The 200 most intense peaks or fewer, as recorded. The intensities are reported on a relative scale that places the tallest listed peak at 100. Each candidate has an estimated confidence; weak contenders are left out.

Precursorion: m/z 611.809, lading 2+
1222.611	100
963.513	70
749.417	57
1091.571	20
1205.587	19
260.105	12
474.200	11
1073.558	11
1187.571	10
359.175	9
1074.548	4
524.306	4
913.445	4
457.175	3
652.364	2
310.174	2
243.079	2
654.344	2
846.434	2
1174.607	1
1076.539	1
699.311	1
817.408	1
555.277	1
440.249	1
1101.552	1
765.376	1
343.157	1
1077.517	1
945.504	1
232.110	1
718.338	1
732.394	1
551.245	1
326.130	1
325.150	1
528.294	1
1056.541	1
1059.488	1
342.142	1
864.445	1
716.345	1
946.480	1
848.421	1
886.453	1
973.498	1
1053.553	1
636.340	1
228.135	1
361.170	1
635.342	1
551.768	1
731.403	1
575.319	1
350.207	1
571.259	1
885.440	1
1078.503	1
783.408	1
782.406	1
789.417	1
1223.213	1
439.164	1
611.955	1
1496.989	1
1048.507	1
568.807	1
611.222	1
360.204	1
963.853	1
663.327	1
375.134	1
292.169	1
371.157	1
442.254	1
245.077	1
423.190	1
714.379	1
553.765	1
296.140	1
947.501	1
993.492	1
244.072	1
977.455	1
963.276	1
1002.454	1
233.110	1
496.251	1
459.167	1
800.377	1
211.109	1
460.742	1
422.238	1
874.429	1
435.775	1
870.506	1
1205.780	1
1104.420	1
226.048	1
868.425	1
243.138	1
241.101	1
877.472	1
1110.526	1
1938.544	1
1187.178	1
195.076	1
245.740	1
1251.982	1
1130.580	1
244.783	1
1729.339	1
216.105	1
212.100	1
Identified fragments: 1222.611 -> p, 963.513 -> y7, 749.417 -> y5, 1091.571 -> y8, 260.105 -> b2, 474.200 -> b4, 1073.558 -> y8-H2O, 359.175 -> b3, 1074.548 -> y8-NH3, 524.306 -> y3, 913.445 -> b7, 457.175 -> b4-NH3, 652.364 -> y4, 310.174 -> y2, 243.079 -> b2-NH3, 846.434 -> y6-H2O, 699.311 -> b6, 555.277 -> internal DPQK[+86.0368], 440.249 -> internal PQK[+86.0368], 945.504 -> y7-H2O, 232.110 -> a2, 732.394 -> y5-NH3, 1059.488 -> b8-NH3, 864.445 -> y6, 946.480 -> y7-NH3, 228.135 -> internal QV, 635.342 -> y4-NH3
Top candidate: MQVDPQK[+86.0368]YK (confidence 0.90)
Modified residues: hydroxyisobutyrylation on K7
Chemical formula: C54H87N13O17S
Calculated mass: 1221.6064 Da
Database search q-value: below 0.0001
Protein match: Solute carrier family 25 member 3 (Slc25a3, Q8VEM8)
Observed mass: 1221.603 Da
Stretches of unproven order: Y8-K9

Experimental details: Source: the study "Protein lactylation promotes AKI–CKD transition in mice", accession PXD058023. Sample from Mus musculus. Recorded for this sample: material: kidney. Proteins were subjected to digestion with trypsin. Instrument for these spectra: timsTOF Pro. Fragment m/z values are singly charged equivalents where a charge could be assigned, and as recorded otherwise.